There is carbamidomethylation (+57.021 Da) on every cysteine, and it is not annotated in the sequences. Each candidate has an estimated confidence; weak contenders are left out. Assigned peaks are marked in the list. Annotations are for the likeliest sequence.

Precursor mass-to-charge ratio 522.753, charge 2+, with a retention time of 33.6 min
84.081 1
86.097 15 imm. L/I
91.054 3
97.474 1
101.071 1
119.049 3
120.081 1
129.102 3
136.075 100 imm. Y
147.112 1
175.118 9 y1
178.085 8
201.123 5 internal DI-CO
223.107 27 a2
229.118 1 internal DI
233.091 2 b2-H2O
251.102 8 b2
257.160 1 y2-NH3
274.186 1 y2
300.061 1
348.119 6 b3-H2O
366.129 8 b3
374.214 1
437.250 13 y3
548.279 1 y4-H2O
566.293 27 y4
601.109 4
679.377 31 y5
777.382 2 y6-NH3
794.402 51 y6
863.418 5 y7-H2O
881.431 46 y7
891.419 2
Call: YSDIEYVR
Est. probability: 99%
Also possible: n/a
Modified residues: none; Molecular formula: C47H69N11O16; Monoisotopic mass: 1043.4924 Da; Intensity explained: 92%

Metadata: Organism of origin: Paramecium tetraurelia. Peptides were generated by digestion with trypsin. The instrument in this experiment was timsTOF Pro 2.